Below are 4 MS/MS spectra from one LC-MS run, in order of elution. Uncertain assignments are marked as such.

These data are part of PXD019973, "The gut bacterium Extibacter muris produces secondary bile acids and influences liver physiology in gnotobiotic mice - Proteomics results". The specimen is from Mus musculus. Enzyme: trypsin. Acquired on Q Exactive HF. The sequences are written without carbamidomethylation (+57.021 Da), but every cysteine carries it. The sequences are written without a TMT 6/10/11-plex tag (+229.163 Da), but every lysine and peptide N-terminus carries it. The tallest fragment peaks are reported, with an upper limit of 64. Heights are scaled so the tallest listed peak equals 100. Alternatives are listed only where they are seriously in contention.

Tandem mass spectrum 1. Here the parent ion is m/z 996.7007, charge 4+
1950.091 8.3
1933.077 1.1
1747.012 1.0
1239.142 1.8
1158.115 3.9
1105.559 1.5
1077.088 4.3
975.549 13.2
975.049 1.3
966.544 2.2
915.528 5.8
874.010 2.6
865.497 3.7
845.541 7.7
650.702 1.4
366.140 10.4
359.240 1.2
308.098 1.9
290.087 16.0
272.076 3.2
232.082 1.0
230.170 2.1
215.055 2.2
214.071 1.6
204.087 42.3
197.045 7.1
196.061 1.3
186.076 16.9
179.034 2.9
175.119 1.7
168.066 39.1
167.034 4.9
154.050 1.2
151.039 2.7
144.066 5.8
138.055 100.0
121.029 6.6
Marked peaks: 138.06 = HexNAc fragment, 144.07 = HexNAc fragment, 168.07 = HexNAc-2H2O, 175.12 = y1, 186.08 = HexNAc-H2O, 204.09 = HexNAc, 230.17 = intact tag, 290.09 = NeuGc-H2O, 308.10 = NeuGc, 359.24 = y3, 366.14 = HexHexNAc, 650.70 = Y1(3+), 845.54 = y5, 874.01 = Y0(2+), 975.55 = Y1(2+), 1077.09 = Y2(2+), 1158.12 = Y3(2+), 1239.14 = Y4(2+), 1747.01 = Y0, 1950.09 = Y1
Top candidate: GN[+2236.7623]TTAIDKEIAR
Probability correct: 0.90
Chemical formula: C153[13C]8H269N25[15N]2O87
Monoisotopic mass: 3982.7664 Da
Error: +1.8 ppm
Measured neutral mass: 3982.774 Da

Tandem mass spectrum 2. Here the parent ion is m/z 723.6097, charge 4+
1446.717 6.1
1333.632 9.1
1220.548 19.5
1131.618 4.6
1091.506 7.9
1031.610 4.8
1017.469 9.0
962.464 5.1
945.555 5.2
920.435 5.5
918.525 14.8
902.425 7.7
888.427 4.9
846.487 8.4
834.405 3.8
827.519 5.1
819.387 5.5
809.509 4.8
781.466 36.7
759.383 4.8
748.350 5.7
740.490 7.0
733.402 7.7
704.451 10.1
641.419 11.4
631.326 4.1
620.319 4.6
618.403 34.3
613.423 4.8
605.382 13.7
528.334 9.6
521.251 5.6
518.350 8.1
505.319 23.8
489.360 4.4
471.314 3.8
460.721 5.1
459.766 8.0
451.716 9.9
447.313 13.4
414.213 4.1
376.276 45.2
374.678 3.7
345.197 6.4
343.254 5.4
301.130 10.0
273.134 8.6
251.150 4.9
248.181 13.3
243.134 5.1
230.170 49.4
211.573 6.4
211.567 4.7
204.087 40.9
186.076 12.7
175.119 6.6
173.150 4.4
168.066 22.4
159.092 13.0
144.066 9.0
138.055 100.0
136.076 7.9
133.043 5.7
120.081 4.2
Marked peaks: no ion series assigned
Top candidate: unknown
Measured neutral mass: 2890.410 Da

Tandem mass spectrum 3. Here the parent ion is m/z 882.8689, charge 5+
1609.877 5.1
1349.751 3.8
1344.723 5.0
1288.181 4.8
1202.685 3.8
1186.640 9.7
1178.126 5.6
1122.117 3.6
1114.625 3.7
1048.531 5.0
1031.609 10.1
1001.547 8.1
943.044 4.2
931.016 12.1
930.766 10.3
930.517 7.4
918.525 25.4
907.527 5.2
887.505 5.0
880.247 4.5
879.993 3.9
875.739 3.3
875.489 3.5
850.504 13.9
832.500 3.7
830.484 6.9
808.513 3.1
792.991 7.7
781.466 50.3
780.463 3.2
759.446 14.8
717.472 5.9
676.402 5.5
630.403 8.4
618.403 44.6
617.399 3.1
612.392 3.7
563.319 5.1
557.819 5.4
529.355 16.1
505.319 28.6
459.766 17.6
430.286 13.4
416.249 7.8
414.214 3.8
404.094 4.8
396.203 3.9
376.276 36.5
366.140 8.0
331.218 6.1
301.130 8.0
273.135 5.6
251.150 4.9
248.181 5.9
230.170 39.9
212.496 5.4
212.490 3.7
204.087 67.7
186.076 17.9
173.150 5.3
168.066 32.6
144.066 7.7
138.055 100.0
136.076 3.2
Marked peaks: no ion series assigned
Top candidate: unassigned
Measured neutral mass: 4409.308 Da

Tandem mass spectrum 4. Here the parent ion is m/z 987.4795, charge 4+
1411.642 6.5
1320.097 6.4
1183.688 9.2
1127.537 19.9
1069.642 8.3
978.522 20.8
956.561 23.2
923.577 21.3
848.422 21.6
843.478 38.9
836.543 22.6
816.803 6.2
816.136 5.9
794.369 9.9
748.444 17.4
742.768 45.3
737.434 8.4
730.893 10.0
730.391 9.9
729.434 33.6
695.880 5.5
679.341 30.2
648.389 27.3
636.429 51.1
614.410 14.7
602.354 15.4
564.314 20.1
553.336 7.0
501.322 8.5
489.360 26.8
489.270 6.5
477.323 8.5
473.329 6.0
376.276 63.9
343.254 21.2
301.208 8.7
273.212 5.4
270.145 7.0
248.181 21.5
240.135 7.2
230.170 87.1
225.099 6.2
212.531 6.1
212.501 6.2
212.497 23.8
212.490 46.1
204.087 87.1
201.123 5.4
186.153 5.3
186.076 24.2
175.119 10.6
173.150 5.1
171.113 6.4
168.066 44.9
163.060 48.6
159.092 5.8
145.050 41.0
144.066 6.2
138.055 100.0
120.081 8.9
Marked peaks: 120.08 = Imm-F, 138.06 = HexNAc fragment, 144.07 = HexNAc fragment, 168.07 = HexNAc-2H2O, 186.08 = HexNAc-H2O, 201.12 = internal-SI, 204.09 = HexNAc, 225.10 = internal-HS, 230.17 = intact tag, 343.25 = b1, 376.28 = y1, 473.33 = a3, 489.36 = y2, 501.32 = b3, 614.41 = b4, 636.43 = y3, 695.88 = b11-NH3(2+), 729.43 = b5, 748.44 = Y0(3+), 816.14 = Y1(3+), 836.54 = y5, 843.48 = b6, 923.58 = y6, 956.56 = b7, 1069.64 = b8, 1183.69 = b9
Top candidate: LSALDNLLN[+1702.5813]HSSIFLK selected as M+1
Probability correct: 0.90
Chemical formula: C161[13C]8H279N25[15N]2O78
Monoisotopic mass: 3944.8904 Da
Measured neutral mass: 3945.889 Da (M+1 peak)